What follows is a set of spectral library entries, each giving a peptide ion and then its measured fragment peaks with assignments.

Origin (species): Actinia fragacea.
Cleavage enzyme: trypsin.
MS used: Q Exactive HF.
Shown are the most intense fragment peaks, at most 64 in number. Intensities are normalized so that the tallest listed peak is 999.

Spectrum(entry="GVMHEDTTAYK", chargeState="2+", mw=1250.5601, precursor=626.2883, mass_to_charge=[102.055, 104.053, 104.475, 110.071, 112.051, 129.102, 130.086, 136.062, 136.075, 147.112, 157.097, 167.081, 171.075, 175.118, 189.087, 195.076, 203.102, 209.996, 210.008, 231.097, 241.111, 253.113, 258.143, 259.092, 259.140, 269.106, 280.739, 310.175, 325.187, 381.212, 397.202, 406.032, 407.491, 424.934, 425.196, 462.266, 482.720, 534.264, 548.242, 562.296, 609.283, 617.939, 647.344, 655.263, 669.262, 698.331, 818.328, 827.376, 834.428, 853.344, 863.417, 924.379, 942.392, 964.430, 1095.471, 1151.052, 1191.548, 1234.565], relInt=[213, 357, 78, 548, 84, 999, 394, 108, 734, 649, 238, 80, 113, 271, 100, 100, 179, 396, 165, 260, 107, 83, 80, 133, 118, 227, 78, 594, 104, 95, 141, 91, 71, 87, 157, 153, 648, 164, 400, 312, 128, 97, 183, 89, 111, 203, 99, 432, 132, 132, 152, 252, 312, 536, 198, 104, 88, 84], label=["Imm-E", "Imm-M", "", "Imm-H", "", "a2", "y1-NH3", "", "Imm-Y", "y1", "b2", "", "", "", "", "", "int(TT)", "", "", "", "int(MH-CO)", "", "", "", "", "int(MH)", "", "y2", "", "y3", "a4", "", "", "", "b4", "", "y8++", "", "y9++", "", "", "", "", "", "b6", "y6", "", "y7", "", "b8-H2O", "", "b9-H2O", "b9", "y8", "y9", "", "", ""])
Chance of being right: 0.99

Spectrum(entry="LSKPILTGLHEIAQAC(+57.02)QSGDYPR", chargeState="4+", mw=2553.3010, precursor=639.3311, mass_to_charge=[101.071, 110.071, 115.086, 120.080, 129.102, 130.086, 133.043, 136.075, 147.112, 175.118, 183.149, 187.107, 187.144, 201.123, 207.112, 210.674, 215.138, 216.133, 217.136, 226.117, 228.134, 233.164, 255.144, 272.171, 277.117, 289.095, 309.516, 375.233, 435.232, 446.270, 545.338, 595.348, 607.279, 615.299, 630.340, 651.887, 673.394, 687.404, 694.312, 695.918, 751.432, 751.938, 778.451, 786.954, 802.441, 805.343, 822.367, 824.358, 902.337, 931.475, 982.395, 1015.426, 1032.556, 1033.560, 1052.575, 1078.548, 1165.577, 1173.646, 1174.654, 1229.593, 1244.681, 2416.971, 2483.912, 2584.492], relInt=[369, 123, 98, 464, 770, 95, 448, 234, 161, 225, 112, 107, 98, 191, 106, 361, 118, 190, 299, 188, 112, 94, 123, 225, 95, 125, 95, 106, 515, 262, 97, 173, 560, 333, 106, 255, 202, 469, 999, 139, 302, 505, 113, 298, 367, 315, 438, 97, 305, 215, 173, 144, 150, 253, 122, 200, 203, 100, 107, 288, 154, 106, 96, 95], label=["Imm-Q", "Imm-H", "", "", "", "", "Imm-C(cam)", "Imm-Y", "", "y1", "", "", "", "b2", "", "", "", "", "", "", "", "", "y2-NH3", "y2", "", "", "", "", "y3", "", "", "b11++", "y5", "", "", "b12++", "", "b13++", "y6", "", "b14++", "b14++ isotope", "b15-NH3++", "b15++", "", "y7-NH3", "y7", "", "", "", "y8", "", "", "", "", "", "", "", "", "", "", "", "", ""])
Chance of being right: 0.99

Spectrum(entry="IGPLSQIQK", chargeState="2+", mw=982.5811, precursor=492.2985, mass_to_charge=[101.071, 102.055, 104.053, 110.071, 120.080, 127.086, 129.102, 130.086, 136.075, 141.101, 147.112, 155.081, 157.133, 158.091, 171.076, 171.112, 173.127, 175.118, 183.148, 185.127, 185.164, 186.123, 187.089, 187.143, 189.086, 197.127, 200.139, 201.123, 204.133, 211.143, 216.097, 219.079, 229.117, 235.144, 242.149, 247.073, 251.149, 258.143, 268.164, 303.200, 305.159, 329.181, 388.251, 407.243, 435.754, 475.264, 516.313, 537.273, 557.272, 585.266, 603.343, 645.309, 655.286, 704.353, 705.347, 716.427, 722.380, 755.313, 773.410, 813.477, 853.414, 858.365, 870.500, 986.422], relInt=[182, 92, 176, 331, 413, 108, 528, 194, 303, 66, 323, 205, 999, 117, 112, 152, 130, 413, 279, 159, 124, 112, 123, 61, 62, 103, 76, 149, 334, 57, 169, 70, 104, 70, 58, 106, 57, 100, 91, 156, 211, 66, 68, 343, 71, 106, 68, 88, 133, 127, 529, 120, 68, 116, 60, 259, 221, 81, 74, 153, 77, 77, 279, 122], label=["Imm-Q", "", "", "", "", "", "y1-H2O", "y1-NH3", "", "", "y1", "", "", "", "", "b2", "", "", "", "", "", "", "", "", "", "", "", "", "", "", "", "", "", "", "", "", "", "y2-NH3", "b3", "", "", "int(LSQ)", "y3", "y7++", "y8++", "", "y4", "", "", "", "y5", "", "", "", "", "y6", "", "", "", "y7", "", "", "y8", ""])
Chance of being right: 0.99

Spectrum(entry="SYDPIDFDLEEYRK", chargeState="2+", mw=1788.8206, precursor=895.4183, mass_to_charge=[120.081, 129.102, 136.075, 147.112, 155.081, 175.118, 183.149, 185.091, 187.143, 199.180, 211.144, 213.087, 214.118, 215.138, 223.107, 243.132, 251.102, 279.096, 279.134, 298.175, 303.772, 313.187, 326.170, 343.197, 345.224, 366.128, 380.144, 441.197, 454.227, 466.276, 475.227, 559.316, 588.263, 595.319, 649.836, 689.354, 700.661, 712.855, 724.357, 761.362, 770.365, 770.868, 837.440, 877.385, 901.505, 952.469, 1002.506, 1003.501, 1086.465, 1086.586, 1099.542, 1115.551, 1132.540, 1196.544, 1201.607, 1214.565, 1231.607, 1235.565, 1280.651, 1298.667, 1327.641, 1361.646, 1424.704, 1539.731], relInt=[119, 153, 106, 129, 70, 93, 277, 83, 189, 73, 103, 111, 113, 198, 685, 78, 458, 65, 76, 112, 60, 72, 341, 79, 71, 218, 440, 124, 68, 88, 86, 64, 128, 128, 871, 123, 62, 638, 93, 96, 116, 154, 204, 67, 120, 241, 118, 309, 74, 144, 333, 62, 132, 71, 143, 632, 94, 78, 92, 999, 128, 65, 324, 91], label=["Imm-F", "y1-H2O", "Imm-Y", "y1", "", "", "int(PI-CO)", "int(DP-CO)", "", "", "int(PI)", "int(DP)", "", "int(LE-CO)", "a2", "int(LE)", "b2", "int(YD)", "", "", "", "", "int(DPI)", "", "", "b3", "", "int(DPID)", "", "y3", "", "", "int(PIDFD)", "y4", "", "", "", "y11++", "y5", "y12-H2O++", "y12++", "y12++ isotope", "y6", "", "", "y7", "", "", "", "", "y8", "", "", "y9-H2O", "", "y9", "", "", "", "", "y10", "", "y11", "y12"])
Chance of being right: 0.99

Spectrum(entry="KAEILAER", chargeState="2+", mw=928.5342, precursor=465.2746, mass_to_charge=[101.071, 101.107, 102.055, 104.053, 110.071, 112.087, 117.102, 120.080, 126.054, 129.102, 130.086, 133.042, 136.075, 147.112, 154.049, 155.117, 158.092, 171.075, 175.118, 182.128, 183.112, 187.107, 189.086, 200.138, 201.086, 211.107, 213.122, 214.118, 217.081, 226.118, 228.133, 231.096, 244.128, 244.164, 261.154, 304.160, 311.169, 312.154, 314.170, 322.186, 329.179, 358.170, 375.197, 389.213, 414.269, 416.296, 434.220, 442.264, 451.247, 456.759, 488.280, 547.337, 551.290, 552.293, 591.293, 601.363, 602.318, 701.389, 711.320, 712.324, 712.393, 730.404, 801.442, 811.427], relInt=[28, 87, 87, 45, 73, 31, 60, 101, 43, 951, 53, 92, 75, 87, 57, 106, 40, 74, 310, 35, 99, 34, 183, 97, 42, 49, 36, 28, 64, 33, 94, 29, 28, 90, 40, 28, 57, 48, 43, 37, 55, 54, 107, 36, 41, 46, 30, 38, 29, 132, 292, 43, 63, 87, 31, 314, 35, 87, 71, 245, 41, 632, 999, 87], label=["", "a1", "Imm-E", "", "", "Imm-R-NH3", "", "", "", "", "", "", "", "", "", "", "y1-NH3", "", "y1", "b2-H2O", "b2-NH3", "", "", "b2", "int(AE)", "", "b4-NH3++", "", "", "", "", "", "", "", "", "y2", "b3-H2O", "b3-NH3", "int(AEI)", "", "b3", "y3-NH3", "y3", "", "a4", "", "", "b4", "", "parent-NH3++", "y4", "", "", "", "", "y5", "", "", "", "", "y6-H2O", "y6", "y7", ""])
Chance of being right: 0.99

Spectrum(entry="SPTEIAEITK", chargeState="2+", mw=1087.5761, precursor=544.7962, mass_to_charge=[102.055, 110.071, 115.086, 120.080, 129.102, 130.086, 136.075, 141.102, 143.081, 147.112, 157.096, 159.091, 169.096, 171.112, 173.128, 175.118, 185.091, 185.127, 185.164, 193.097, 199.107, 201.086, 201.123, 211.150, 213.086, 213.158, 217.132, 221.091, 229.118, 231.096, 235.107, 245.127, 248.160, 253.117, 258.144, 262.084, 268.127, 278.112, 286.138, 314.170, 330.200, 360.114, 360.190, 361.242, 393.153, 415.179, 471.737, 490.285, 501.276, 535.241, 536.277, 561.321, 617.357, 659.351, 674.403, 719.219, 774.376, 803.449, 819.414, 845.411, 877.417, 904.492, 942.462, 948.459], relInt=[56, 62, 66, 999, 174, 85, 231, 65, 50, 180, 273, 47, 47, 55, 48, 64, 193, 52, 86, 71, 65, 73, 52, 64, 50, 73, 88, 41, 41, 82, 42, 81, 126, 284, 41, 50, 39, 49, 40, 77, 60, 108, 79, 72, 40, 65, 214, 53, 93, 48, 49, 195, 57, 88, 186, 85, 140, 159, 77, 165, 45, 267, 74, 47], label=["Imm-E", "", "", "", "y1-H2O", "y1-NH3", "", "", "", "y1", "a2", "", "", "", "", "", "b2", "", "", "", "", "", "", "", "", "", "", "", "", "", "", "", "y2", "", "a3", "", "b3-H2O", "", "b3", "int(EIA)", "", "", "", "y3", "", "b4", "", "y4", "y9++", "", "parent-NH3++", "y5", "", "", "y6", "", "", "y7", "", "", "", "y8", "b9", ""])
Chance of being right: 0.99